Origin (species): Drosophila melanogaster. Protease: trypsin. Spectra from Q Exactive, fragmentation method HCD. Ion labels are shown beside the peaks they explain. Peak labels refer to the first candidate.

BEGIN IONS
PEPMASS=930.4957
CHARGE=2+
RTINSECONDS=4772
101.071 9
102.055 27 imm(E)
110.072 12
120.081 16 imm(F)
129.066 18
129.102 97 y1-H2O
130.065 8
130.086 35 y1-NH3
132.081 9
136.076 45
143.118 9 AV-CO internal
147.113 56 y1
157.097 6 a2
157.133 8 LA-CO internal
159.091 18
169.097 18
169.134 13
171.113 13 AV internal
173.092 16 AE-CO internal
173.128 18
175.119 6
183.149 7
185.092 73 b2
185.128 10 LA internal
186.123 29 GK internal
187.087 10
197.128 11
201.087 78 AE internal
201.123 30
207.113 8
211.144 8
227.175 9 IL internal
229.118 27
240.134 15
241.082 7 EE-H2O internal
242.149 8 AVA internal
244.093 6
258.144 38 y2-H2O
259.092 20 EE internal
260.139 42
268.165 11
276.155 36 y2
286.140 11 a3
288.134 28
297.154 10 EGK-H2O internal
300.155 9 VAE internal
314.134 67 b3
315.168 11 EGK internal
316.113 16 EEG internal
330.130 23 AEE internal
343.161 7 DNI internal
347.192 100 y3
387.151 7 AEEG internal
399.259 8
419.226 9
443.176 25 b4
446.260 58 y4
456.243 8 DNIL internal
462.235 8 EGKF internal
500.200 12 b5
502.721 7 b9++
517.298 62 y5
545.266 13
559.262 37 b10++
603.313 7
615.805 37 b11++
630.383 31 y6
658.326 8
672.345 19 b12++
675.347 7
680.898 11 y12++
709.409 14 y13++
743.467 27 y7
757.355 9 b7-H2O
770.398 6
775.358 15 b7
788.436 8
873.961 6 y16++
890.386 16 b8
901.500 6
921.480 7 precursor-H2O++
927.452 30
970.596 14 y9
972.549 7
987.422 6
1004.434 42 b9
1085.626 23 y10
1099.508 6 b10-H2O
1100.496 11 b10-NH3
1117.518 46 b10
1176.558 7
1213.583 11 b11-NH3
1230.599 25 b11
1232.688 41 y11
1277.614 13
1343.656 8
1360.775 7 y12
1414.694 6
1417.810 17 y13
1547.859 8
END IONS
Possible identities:
* [Acetyl]-AAEEGKFDNILLAVAEK 0.99
Cleavages seen: 16 of 16
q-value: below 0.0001
Protein match: Nuclear migration protein nudC (nudC, Q9VVA6)
Measured neutral mass: 1858.977 Da
Residues whose order the peaks leave open: none